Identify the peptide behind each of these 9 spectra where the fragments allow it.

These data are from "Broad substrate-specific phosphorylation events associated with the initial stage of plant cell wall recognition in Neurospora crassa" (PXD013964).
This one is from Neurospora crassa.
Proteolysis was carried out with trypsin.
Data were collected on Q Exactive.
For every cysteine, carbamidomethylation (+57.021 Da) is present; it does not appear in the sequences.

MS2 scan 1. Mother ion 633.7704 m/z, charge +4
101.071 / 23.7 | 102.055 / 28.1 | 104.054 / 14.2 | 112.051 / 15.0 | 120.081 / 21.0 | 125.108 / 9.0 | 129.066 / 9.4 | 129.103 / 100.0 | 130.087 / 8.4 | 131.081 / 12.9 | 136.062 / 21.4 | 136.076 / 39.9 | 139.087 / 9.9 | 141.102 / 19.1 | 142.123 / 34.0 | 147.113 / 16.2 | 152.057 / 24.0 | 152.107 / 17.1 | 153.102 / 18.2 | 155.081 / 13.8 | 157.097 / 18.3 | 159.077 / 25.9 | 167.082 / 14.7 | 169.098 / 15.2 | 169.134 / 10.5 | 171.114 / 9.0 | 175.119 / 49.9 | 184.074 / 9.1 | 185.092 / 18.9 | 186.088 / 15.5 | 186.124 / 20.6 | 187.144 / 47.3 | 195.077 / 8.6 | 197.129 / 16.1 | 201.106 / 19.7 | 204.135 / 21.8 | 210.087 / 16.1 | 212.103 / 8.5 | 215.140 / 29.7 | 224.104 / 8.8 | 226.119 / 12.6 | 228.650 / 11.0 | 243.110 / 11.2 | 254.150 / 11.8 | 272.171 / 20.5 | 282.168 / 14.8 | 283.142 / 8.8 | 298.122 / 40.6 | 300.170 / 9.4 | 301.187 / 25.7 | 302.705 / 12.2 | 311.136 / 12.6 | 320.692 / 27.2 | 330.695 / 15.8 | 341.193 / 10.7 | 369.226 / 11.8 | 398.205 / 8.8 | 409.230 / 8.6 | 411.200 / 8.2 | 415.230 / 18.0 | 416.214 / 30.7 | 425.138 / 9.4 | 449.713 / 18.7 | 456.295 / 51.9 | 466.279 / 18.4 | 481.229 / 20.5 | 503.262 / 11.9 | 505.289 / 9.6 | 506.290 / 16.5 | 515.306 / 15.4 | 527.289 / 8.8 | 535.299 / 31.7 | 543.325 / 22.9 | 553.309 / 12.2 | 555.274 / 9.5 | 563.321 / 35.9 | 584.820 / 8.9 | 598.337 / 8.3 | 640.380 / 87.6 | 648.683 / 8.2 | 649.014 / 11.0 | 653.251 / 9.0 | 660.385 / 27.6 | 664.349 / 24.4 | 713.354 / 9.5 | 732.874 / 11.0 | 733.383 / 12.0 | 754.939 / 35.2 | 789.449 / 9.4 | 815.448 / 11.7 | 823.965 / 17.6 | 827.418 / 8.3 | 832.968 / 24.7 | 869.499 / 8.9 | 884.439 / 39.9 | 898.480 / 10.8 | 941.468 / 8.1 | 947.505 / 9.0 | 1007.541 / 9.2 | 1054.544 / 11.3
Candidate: KLMAAT(+79.97)QEESDEEMEDAKPNGK as its M+1 isotope
Confidence: 35%
Could also be: KLMAATQEES(+79.97)DEEMEDAKPNGK as its M+1 isotope, 25%
Localization is not certain.
Marked peaks (top candidate): y1-H2O (129.103); imm E (102.055); imm Q (101.071); y5 (543.325); y2 (204.135); y2-H2O (186.124); y5 2+ (272.171); y4 (415.230); y1 (147.113); b5 (515.306); imm M (104.054); y3-H2O (300.170); y4-NH3 (398.205); y1-NH3 (130.087); b6-H3PO4 (598.337)

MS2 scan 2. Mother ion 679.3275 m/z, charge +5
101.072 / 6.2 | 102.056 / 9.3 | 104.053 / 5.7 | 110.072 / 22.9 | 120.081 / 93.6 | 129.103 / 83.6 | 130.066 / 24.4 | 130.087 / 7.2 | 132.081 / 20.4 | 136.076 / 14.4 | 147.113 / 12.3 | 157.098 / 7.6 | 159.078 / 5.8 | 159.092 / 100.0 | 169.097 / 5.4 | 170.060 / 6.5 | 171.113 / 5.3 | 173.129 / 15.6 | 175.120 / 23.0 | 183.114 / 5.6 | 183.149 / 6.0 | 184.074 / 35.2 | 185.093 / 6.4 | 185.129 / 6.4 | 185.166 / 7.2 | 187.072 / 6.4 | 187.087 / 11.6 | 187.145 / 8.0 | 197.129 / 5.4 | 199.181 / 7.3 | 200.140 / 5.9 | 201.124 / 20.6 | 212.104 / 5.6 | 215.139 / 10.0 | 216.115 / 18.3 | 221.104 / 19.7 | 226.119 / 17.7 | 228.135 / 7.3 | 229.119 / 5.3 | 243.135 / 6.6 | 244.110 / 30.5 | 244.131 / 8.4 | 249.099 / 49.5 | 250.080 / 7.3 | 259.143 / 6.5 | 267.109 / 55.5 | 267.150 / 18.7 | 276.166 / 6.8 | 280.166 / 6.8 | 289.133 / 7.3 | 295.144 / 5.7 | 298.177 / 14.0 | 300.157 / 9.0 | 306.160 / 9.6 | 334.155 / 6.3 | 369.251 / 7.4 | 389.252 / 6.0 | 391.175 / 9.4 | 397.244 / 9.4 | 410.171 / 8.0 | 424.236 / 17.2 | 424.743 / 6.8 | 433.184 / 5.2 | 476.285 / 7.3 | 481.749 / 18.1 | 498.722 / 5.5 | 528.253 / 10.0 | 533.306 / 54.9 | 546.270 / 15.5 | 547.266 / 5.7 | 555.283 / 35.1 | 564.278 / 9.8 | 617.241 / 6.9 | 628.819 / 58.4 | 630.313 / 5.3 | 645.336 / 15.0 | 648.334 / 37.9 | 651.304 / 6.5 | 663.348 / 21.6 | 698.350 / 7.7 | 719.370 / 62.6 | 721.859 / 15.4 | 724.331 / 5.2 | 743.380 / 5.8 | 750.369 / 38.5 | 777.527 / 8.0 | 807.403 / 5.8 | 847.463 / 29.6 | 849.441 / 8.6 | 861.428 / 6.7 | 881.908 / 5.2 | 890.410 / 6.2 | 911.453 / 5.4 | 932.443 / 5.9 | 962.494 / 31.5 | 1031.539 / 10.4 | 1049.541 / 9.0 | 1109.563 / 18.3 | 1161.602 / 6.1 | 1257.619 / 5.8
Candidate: EHPSLVWTVKEDDENLGWFFDKADGSITR as its M+1 isotope
Confidence: 75%
Could also be: EHPSLVWTVKEDDEN(+0.98)LGWFFDKADGSITR, 20%
Either deamidation, or the instrument picked a heavier isotope.
Marked peaks (top candidate): imm W (159.092); imm F (120.081); y7 (719.370); y11 2+ (628.819); b2 (267.109); y5 (533.306); b2-H2O (249.099); y13 2+ (750.369); y6 (648.334); y10 2+ (555.283); y9 (962.494); int. GW (244.110); y8 (847.463); y1 (175.120); imm H (110.072); b6 (663.348); int. SL (201.124); int. FF-CO (267.150); y10 (1109.563); int. GW-CO (216.115); y9 2+ (481.749); y8 2+ (424.236); int. SL-CO (173.129); b5-H2O (546.270); y12 2+ (721.859); b6-H2O (645.336); int. PSL (298.177); b9-H2O (1031.539); int. IT (215.139); b5 (564.278); int. WF-CO (306.160); int. GWF (391.175); int. PSLV (397.244); a1 (102.056); b9 (1049.541); int. DK (244.131); int. IT-CO (187.145); int. FFD (410.171); int. PS-CO (157.098); y4 (476.285); int. NL (228.135); y2 (276.166); int. PSL-H2O (280.166); y2-NH3 (259.143); int. AD (187.072); int. PS (185.093); int. WF (334.155); b15 2+ (890.410); y3 (389.252); int. KA (200.140); int. AD-CO (159.078); int. FF (295.144); int. SL-H2O (183.114); int. IT-H2O (197.129); int. LG (171.113); b15-NH3 2+ (881.908); b4-H2O (433.184)

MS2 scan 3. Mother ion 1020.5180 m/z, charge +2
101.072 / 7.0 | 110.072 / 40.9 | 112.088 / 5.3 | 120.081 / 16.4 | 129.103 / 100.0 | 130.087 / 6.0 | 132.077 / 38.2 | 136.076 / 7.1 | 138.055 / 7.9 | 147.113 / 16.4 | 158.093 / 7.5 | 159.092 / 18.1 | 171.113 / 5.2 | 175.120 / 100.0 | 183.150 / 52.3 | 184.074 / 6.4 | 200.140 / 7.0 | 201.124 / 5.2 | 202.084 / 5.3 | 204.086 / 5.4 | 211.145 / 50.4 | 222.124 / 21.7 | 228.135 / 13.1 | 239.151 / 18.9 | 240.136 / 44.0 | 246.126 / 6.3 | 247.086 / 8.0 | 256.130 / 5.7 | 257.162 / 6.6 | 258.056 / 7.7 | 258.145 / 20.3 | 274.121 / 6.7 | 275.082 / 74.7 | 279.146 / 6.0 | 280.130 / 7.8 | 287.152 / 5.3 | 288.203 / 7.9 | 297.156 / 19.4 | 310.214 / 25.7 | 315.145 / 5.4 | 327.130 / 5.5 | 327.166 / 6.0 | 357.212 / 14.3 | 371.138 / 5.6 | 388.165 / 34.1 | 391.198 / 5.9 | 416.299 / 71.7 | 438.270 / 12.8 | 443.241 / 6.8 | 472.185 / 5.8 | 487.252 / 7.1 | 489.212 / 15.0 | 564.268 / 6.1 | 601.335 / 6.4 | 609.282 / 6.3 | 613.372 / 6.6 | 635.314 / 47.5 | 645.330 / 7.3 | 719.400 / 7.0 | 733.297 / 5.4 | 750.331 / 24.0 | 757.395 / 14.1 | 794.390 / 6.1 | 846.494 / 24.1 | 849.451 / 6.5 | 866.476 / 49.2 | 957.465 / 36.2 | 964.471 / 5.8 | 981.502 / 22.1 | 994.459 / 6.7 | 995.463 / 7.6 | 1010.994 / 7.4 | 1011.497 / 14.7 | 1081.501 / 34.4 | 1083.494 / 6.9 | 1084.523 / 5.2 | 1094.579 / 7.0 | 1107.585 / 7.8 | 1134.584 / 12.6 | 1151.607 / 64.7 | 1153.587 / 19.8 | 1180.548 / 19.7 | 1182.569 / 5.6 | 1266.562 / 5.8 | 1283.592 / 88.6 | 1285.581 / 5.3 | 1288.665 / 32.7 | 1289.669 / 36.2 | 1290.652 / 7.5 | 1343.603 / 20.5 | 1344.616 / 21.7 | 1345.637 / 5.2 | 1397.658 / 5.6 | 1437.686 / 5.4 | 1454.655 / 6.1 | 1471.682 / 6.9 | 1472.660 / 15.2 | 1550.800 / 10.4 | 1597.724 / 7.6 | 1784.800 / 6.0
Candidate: EKPIVQYVSMIDAGSTGSR as its M+2 isotope
Confidence: 90%
Could also be: EKPIVQ(+0.98)YVSMIDAGSTGSR as its M+1 isotope, 10%
Either deamidation, or the instrument picked a heavier isotope.
Marked peaks (top candidate): y1 (175.120); y7 (635.314); b2-H2O (240.136); y11 (1081.501); int. PIV (310.214); y8 (750.331); y13 isotope (1344.616); y13 (1343.603); b2 (258.145); y12 (1180.548); y10-NH3 2+ (489.212); precursor-NH3 2+ isotope (1011.497); b14-H2O 2+ (757.395); int. PIVQ (438.270); y10 isotope (995.463); y1-NH3 (158.093); precursor-NH3 2+ (1010.994); imm Y (136.076); imm Q (101.072); y14 (1471.682); y10 (994.459); int. PIVQY (601.335); y14-NH3 (1454.655); y6 (564.268); int. VQY (391.198); y8-NH3 (733.297); imm R-NH3 (112.088)

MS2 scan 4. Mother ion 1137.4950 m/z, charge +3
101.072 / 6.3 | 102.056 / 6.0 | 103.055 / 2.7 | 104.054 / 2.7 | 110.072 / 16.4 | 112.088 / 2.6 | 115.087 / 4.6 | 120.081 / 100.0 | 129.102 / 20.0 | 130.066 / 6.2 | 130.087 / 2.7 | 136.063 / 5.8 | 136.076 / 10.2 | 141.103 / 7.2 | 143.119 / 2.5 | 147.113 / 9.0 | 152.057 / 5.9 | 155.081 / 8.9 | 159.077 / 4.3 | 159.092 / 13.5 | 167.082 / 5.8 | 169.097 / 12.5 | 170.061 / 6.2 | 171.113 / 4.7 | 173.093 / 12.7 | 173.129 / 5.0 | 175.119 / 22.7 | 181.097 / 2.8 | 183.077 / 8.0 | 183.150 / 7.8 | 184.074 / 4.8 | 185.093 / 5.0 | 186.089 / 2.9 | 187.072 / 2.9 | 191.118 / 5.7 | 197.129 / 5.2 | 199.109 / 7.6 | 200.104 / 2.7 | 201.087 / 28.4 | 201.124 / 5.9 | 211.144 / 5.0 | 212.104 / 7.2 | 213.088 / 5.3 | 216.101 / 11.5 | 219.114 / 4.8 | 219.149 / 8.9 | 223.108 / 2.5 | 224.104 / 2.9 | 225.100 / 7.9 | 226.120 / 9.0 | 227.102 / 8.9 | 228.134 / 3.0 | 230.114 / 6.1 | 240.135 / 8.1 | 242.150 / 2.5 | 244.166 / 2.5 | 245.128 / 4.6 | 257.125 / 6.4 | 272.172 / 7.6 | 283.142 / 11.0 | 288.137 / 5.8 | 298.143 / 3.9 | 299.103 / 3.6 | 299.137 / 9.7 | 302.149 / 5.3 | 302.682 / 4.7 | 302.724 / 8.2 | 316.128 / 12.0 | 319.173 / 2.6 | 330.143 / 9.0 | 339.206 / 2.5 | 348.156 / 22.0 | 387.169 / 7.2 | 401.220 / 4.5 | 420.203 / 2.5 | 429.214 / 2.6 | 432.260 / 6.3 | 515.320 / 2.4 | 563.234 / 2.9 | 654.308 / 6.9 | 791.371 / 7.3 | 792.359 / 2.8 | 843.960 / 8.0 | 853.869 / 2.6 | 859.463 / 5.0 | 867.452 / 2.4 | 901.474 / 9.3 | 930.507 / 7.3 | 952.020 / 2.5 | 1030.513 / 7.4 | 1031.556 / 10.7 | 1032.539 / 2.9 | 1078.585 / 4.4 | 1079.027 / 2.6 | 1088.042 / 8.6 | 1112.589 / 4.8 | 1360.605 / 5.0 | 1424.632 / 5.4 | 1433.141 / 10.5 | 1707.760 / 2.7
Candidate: EAFVFS(+79.97)DDEDDEEDREEKLTAANIEGLSR as its M+1 isotope
Confidence: 90%
Marked peaks: imm F (120.081); b2 (201.087); y1 (175.119); b3 (348.156); a2 (173.093); y10 (1031.556); y25-H3PO4 2+ (1433.141); y16 2+ (901.474); b3-H2O (330.143); b2-H2O (183.077); y15 2+ (843.960); y18 2+ (1030.513); y9 (930.507); int. AAN (257.125); y4 (432.260); a1 (102.056); y8 (859.463); y2-NH3 (245.128); b4-H2O (429.214); y19-H2O 2+ (1079.027); imm R-NH3 (112.088)

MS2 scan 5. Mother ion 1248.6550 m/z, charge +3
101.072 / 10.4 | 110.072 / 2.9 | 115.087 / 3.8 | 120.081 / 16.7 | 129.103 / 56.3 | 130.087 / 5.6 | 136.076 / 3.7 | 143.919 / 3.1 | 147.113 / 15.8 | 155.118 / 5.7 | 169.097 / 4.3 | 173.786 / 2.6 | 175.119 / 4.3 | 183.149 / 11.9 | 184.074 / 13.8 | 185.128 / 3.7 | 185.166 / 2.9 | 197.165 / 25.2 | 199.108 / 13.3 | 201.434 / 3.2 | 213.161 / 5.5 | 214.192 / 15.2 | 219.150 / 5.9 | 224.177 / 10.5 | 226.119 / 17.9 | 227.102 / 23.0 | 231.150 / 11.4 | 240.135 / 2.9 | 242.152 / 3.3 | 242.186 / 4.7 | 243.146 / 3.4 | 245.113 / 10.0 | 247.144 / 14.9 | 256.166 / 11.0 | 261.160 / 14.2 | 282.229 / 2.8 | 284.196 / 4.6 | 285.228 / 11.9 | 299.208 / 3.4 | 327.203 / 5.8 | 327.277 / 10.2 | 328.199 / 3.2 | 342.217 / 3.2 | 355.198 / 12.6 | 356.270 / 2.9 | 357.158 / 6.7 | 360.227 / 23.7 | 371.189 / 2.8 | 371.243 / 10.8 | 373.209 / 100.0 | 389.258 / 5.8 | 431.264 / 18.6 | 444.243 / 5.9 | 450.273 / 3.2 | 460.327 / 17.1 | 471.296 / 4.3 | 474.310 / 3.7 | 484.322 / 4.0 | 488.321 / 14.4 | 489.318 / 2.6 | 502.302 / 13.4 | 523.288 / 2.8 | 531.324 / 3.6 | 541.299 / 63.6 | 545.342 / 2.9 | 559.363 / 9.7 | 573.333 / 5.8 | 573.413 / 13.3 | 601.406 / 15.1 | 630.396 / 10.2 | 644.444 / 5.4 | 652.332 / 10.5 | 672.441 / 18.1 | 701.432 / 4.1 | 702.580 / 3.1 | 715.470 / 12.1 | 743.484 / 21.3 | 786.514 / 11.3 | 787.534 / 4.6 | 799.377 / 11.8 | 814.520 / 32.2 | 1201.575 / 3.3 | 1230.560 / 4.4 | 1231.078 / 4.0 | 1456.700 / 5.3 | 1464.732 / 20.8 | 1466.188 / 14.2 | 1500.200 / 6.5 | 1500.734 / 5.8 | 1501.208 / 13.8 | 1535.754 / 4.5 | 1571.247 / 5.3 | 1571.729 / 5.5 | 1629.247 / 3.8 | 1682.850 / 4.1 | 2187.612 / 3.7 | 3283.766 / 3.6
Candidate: KIFVLAAAPQMLGMTLAAANRPITNFSDEEPAPEK as its M+2 isotope
Confidence: 90%
Marked peaks: y3 (373.209); y5 (541.299); y1-H2O (129.103); b8 (814.520); int. IFV (360.227); int. EP (227.102); b7 (743.484); y27 2+ (1464.732); int. FVLA (431.264); b6 (672.441); int. PQ (226.119); a4 (460.327); imm F (120.081); y1 (147.113); a2 (214.192); b5 (601.406); int. FV (247.144); b4 (488.321); int. IF (261.160); a5 (573.413); int. EP-CO (199.108); y3-H2O (355.198); y7 (799.377); int. LAA (256.166); b3-H2O (371.243); y6-H2O (652.332); b2-H2O (224.177); imm Q (101.072); int. PQM (357.158); y4 (444.243); int. FV-CO (219.150); int. LAAA (327.203); b3 (389.258); y1-NH3 (130.087); int. VL (213.161); y30 2+ (1571.247); b2 (242.186); int. VLA (284.196); y29 2+ (1535.754); int. AP (169.097); b4-NH3 (471.296); int. LA (185.128); y22 2+ (1201.575); int. AAP (240.135); int. VL-CO (185.166); y5-H2O (523.288)

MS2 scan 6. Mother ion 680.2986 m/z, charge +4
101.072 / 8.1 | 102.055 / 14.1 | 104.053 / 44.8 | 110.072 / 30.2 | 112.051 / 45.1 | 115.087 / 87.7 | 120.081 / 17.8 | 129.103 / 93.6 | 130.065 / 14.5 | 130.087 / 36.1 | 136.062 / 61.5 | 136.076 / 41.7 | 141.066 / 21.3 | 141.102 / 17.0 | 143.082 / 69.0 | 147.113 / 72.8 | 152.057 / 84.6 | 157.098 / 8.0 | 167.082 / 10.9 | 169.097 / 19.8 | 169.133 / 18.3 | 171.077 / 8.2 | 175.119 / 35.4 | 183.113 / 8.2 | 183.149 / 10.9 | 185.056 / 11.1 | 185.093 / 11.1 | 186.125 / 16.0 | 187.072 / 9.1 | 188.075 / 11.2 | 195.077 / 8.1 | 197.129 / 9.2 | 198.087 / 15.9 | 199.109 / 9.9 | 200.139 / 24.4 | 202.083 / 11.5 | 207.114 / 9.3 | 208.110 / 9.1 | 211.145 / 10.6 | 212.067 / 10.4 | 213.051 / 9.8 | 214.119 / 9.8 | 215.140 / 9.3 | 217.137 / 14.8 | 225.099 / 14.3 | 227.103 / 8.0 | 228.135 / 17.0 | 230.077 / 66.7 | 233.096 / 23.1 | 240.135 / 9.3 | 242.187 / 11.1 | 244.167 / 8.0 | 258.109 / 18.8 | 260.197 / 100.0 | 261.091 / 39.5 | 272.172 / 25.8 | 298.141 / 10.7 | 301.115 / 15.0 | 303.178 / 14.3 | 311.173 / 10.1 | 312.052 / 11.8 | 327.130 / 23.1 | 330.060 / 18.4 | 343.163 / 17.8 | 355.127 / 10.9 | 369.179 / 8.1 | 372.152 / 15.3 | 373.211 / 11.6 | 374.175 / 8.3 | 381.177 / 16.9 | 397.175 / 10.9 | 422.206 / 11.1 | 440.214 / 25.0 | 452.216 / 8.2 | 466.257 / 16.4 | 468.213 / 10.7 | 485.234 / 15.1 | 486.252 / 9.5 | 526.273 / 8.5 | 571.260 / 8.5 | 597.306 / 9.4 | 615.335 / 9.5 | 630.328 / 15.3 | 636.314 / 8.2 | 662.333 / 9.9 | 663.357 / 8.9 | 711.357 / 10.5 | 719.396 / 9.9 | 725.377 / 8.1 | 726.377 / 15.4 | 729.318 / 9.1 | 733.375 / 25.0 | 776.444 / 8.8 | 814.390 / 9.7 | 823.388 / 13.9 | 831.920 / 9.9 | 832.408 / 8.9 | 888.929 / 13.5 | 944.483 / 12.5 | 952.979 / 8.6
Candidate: AADNLMELNT(+79.97)PRTS(+79.97)GEHSKEDIK as its M+2 isotope
Confidence: 50%
Could also be: AADNLMELNT(+79.97)PRT(+79.97)SGEHSKEDIK as its M+2 isotope, 35%
Localization is not certain.
Marked peaks (top candidate): y2 (260.197); y1-H2O (129.103); a2 (115.087); y1 (147.113); b2 (143.082); imm M (104.053); y1-NH3 (130.087); imm H (110.072); y13-H3PO4 2+ (733.375); b3 (258.109); int. DNL (343.163); b4 (372.152); b5 (485.234); int. ADN (301.115); imm E (102.055); y2-H2O (242.187); b4-NH3 (355.127); b5-NH3 (468.213); y6 (719.396); y4-H2O (486.252); y5-NH3 (615.335); int. LME (374.175)

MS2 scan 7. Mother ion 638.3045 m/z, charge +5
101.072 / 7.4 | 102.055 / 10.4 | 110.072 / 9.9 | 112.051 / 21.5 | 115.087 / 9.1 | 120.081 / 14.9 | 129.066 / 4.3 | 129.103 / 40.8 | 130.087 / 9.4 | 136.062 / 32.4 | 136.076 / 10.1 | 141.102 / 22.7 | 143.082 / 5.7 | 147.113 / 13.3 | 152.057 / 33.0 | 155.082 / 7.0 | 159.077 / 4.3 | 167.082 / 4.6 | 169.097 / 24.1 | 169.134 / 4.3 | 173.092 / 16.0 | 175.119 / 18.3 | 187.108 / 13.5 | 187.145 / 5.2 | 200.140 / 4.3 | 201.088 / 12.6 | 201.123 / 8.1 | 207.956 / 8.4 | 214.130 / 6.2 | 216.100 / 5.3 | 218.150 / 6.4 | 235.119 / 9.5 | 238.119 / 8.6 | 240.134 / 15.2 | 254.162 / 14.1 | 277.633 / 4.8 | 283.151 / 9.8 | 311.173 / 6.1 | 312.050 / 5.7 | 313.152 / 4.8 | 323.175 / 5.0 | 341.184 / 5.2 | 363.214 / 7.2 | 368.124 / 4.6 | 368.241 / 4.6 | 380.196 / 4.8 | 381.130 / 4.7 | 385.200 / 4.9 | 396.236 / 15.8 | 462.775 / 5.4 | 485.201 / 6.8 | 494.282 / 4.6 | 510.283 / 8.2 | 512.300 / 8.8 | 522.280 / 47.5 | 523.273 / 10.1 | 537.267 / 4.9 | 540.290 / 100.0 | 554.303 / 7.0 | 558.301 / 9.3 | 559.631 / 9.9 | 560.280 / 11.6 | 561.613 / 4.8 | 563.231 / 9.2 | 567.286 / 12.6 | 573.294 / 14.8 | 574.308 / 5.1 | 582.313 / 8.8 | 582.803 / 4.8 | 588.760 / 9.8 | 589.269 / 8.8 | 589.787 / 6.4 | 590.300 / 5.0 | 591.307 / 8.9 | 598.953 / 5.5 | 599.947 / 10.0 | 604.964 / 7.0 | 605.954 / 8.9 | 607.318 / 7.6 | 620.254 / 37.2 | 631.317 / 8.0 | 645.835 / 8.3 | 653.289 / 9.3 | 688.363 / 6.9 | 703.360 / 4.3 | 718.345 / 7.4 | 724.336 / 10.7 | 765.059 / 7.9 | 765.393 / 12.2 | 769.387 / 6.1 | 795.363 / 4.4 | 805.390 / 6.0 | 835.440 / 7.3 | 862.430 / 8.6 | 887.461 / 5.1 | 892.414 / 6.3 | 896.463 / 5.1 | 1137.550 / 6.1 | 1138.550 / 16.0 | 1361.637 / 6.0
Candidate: AESQS(+79.97)PAAAPAATTKPHKPDQDAFNENLAK as its M+2 isotope
Confidence: 75%
Could also be: AES(+79.97)QSPAAAPAATTKPHKPDQDAFNENLAK as its M+2 isotope, 10%
Localization is not certain.
Marked peaks (top candidate): y1-H2O (129.103); a2 (173.092); imm F (120.081); y1 (147.113); b2 (201.088); y21 3+ isotope (765.393); b8-H3PO4 (724.336); imm E (102.055); imm H (110.072); y1-NH3 (130.087); b7-H3PO4 (653.289); y15 2+ (862.430); y2-NH3 (201.123); y21 3+ (765.059); imm Q (101.072); y7 (835.440); y6 (688.363); b5-H3PO4 (485.201); y2 (218.150); b10-H3PO4 (892.414); y12 (1361.637); y14-NH3 2+ (805.390); b9-H3PO4 (795.363); y2-H2O (200.140)

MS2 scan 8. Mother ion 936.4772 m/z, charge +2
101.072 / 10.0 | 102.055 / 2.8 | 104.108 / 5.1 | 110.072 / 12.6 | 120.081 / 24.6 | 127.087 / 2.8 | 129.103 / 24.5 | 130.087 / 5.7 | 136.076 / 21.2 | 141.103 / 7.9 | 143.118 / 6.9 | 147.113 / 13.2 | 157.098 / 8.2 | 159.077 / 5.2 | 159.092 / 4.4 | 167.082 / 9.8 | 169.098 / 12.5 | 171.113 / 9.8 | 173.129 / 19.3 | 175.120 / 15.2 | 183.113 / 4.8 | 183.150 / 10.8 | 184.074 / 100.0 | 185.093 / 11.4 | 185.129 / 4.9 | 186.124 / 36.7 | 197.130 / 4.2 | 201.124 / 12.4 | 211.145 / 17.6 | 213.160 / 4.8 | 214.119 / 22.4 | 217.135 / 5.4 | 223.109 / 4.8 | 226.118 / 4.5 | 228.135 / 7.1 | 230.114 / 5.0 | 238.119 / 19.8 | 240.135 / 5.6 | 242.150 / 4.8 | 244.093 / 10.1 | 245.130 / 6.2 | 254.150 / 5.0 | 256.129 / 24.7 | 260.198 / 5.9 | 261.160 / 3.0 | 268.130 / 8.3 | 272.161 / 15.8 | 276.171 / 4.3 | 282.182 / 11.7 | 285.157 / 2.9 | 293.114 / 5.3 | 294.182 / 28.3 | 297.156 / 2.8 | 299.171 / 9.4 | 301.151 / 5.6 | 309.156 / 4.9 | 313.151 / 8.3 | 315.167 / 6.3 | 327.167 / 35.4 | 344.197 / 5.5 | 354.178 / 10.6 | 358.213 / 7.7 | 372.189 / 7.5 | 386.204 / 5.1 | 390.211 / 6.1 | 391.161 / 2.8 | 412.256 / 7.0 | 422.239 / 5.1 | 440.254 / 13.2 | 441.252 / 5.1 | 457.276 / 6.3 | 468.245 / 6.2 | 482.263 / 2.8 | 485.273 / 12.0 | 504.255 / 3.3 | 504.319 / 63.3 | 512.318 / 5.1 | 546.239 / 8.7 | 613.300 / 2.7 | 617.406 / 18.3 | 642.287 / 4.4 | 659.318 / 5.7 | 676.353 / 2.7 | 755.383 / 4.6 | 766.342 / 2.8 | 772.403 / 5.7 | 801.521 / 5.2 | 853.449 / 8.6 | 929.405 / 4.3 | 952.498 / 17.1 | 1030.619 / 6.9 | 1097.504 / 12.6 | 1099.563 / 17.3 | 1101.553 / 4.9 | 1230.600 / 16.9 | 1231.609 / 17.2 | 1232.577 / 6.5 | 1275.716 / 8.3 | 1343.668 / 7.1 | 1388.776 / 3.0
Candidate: TVPSAAIMFGMYEAILR as its M+2 isotope
Confidence: 60%
Marked peaks: imm F (120.081); imm Y (136.076); a2 (173.129); y9 (1099.563); y10 isotope (1231.609); y8 (952.498); y10 (1230.600); y1 (175.120); b2 (201.124); y11 (1343.668); y8-NH3 2+ (468.245); b2-H2O (183.113); imm E (102.055)

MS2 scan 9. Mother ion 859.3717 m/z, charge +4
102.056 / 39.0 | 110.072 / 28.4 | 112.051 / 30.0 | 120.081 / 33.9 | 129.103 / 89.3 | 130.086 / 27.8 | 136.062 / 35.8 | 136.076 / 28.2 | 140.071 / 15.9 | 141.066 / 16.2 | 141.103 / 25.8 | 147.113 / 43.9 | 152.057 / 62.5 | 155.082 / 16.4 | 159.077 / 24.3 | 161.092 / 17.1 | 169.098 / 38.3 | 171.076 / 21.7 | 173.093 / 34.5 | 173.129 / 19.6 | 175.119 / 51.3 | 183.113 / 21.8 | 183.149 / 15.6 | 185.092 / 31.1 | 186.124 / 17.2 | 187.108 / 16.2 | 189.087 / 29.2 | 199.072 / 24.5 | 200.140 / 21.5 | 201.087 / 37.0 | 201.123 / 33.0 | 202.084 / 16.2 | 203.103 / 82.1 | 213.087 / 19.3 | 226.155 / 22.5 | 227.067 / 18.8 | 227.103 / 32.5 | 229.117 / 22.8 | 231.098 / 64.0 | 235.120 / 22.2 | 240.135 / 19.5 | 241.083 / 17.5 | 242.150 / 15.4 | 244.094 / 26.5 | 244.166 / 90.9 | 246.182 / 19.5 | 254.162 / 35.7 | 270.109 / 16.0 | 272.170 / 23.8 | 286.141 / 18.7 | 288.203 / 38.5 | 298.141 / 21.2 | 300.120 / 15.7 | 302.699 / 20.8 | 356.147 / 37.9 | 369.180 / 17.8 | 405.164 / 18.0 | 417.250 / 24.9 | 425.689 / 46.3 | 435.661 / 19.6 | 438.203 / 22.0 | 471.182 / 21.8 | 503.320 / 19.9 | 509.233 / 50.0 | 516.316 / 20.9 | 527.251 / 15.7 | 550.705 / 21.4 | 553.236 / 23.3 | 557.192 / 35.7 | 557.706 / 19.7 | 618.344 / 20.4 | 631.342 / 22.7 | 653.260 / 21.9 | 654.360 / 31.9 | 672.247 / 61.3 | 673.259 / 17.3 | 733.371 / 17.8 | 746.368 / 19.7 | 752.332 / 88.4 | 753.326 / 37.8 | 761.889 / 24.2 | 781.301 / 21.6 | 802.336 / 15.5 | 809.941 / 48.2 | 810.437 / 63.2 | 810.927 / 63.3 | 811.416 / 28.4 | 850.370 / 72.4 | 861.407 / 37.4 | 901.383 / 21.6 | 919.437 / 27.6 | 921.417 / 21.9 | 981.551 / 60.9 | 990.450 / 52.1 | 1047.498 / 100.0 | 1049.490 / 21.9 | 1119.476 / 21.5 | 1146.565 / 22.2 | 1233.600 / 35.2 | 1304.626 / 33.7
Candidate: TEPHS(+79.97)GNVS(+79.97)EAGDLASTTDVASVGAADDDKEVK as its M+2 isotope
Confidence: 70%
Marked peaks: y10 (1047.498); y1-H2O (129.103); a2 (203.103); b2 (231.098); b13-H3PO4 2+ (672.247); y1 (147.113); imm E (102.056); y12 (1233.600); y13 (1304.626); imm H (110.072); y1-NH3 (130.086); y8 (919.437); int. AGD (244.094); y11 (1146.565); b10-H3PO4 2+ (550.705); y5 (618.344); y4 (503.320); y2 (246.182); b2-H2O (213.087); int. GDL (286.141); int. STTD (405.164); y6 (733.371)